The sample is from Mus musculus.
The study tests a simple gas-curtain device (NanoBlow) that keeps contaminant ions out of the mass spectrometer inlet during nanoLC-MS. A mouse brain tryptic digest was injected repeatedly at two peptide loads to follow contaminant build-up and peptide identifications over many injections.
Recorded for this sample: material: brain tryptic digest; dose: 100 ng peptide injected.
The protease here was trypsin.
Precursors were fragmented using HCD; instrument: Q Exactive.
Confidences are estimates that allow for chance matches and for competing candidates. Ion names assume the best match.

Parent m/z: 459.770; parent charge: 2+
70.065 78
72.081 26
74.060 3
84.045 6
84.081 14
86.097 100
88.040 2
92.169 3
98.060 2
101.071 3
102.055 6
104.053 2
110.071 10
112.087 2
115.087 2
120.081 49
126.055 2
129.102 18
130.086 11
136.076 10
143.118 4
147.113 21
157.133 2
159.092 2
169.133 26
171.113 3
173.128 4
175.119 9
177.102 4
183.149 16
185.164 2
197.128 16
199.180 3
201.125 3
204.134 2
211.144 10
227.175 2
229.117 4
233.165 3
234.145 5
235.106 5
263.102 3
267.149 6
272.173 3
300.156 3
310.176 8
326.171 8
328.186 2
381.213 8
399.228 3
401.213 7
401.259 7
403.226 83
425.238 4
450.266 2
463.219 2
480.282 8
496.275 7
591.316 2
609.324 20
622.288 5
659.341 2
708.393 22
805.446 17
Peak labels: y1 +K at 147.11, y2 +Y at 310.18, y3 +A at 381.21, y4 +V at 480.28, y5 +E at 609.32, y6 +V at 708.39, y7 +P at 805.45, y7 2+ at 403.23, b2 +LP at 211.14, y1-H2O at 129.10, y1-NH3 at 130.09, y5-H2O at 591.32, a2 at 183.15, int(VA-CO) at 143.12, int(PV-CO) at 169.13, int(VA) at 171.11, int(PV) at 197.13, int(VE-CO) at 201.13, int(VE) at 229.12, int(AY) at 235.11, int(EVA) at 300.16, int(PVE) at 326.17, int(VEV) at 328.19, int(PVEV) at 425.24, int(EVAY) at 463.22, int(PVEVA) at 496.28, int(PVEVAY) at 659.34, Imm-P at 70.07, Imm-V at 72.08, Imm-E-H2O at 84.05, Imm-K-NH3 at 84.08, Imm-L/I at 86.10, Imm-E at 102.06, Imm-Y at 136.08
ID: LPVEVAYK
Assignment confidence: 99%
Other contenders: -
Mods: none | Elemental formula: C44H71N9O12 | Backbone bonds with an ion: 7 of 7 | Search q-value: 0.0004 | Taxon: Mus musculus